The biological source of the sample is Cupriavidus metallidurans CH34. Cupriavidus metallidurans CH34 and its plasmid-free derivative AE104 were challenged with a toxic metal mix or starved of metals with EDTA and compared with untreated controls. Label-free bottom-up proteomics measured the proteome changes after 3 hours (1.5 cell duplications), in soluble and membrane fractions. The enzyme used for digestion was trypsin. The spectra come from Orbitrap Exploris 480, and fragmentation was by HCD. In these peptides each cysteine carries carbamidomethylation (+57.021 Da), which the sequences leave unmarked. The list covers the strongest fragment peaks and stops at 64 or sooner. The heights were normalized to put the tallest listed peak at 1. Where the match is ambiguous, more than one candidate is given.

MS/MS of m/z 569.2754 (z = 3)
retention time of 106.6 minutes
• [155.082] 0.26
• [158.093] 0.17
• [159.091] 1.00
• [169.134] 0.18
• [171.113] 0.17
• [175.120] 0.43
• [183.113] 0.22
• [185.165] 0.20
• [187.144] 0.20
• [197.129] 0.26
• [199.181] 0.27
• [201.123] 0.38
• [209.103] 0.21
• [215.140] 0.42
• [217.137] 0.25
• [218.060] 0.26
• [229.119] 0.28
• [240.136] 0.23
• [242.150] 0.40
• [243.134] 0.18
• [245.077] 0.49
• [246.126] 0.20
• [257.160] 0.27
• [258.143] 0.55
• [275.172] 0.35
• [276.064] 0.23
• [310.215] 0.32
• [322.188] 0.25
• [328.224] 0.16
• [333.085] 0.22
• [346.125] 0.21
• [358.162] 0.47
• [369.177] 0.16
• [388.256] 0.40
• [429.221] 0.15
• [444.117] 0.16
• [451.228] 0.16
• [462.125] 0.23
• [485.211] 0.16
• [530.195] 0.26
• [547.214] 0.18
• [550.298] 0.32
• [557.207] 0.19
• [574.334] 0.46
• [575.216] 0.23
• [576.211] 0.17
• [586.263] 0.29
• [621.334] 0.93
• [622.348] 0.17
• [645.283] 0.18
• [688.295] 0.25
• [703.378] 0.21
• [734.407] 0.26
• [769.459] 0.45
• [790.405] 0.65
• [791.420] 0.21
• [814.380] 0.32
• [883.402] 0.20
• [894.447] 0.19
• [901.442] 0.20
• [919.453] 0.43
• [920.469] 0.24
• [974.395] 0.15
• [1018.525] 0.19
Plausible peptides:
- GCDELLVESEWLQK, 0.99
Monoisotopic mass: 1704.8029 Da | Error: +0.9 ppm | Share of listed intensity explained: 38% | Bonds covered: 11 of 13 | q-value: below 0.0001 | From protein: Tyrosine--tRNA ligase (tyrS, Q1LRC3) | Protein positions: 28-41 | Residues whose order the peaks leave open: G1-C2, Q13-K14
Peak annotations: [(159.091, "W immonium"), (790.405, "y(6)"), (258.143, "y(2)-NH3"), (358.162, "internal-DEL"), (574.334, "y(4)"), (919.453, "y(7)"), (388.256, "y(3)"), (275.172, "y(2)"), (257.160, "y(2)-H2O"), (218.060, "b(2)"), (688.295, "b(6)"), (462.125, "b(4)"), (575.216, "b(5)"), (333.085, "b(3)"), (703.378, "y(5)"), (346.125, "internal-ESE"), (901.442, "y(7)-H2O"), (1018.525, "y(8)"), (557.207, "b(5)-H2O"), (451.228, "y(7)-H2O^2+"), (444.117, "b(4)-H2O")]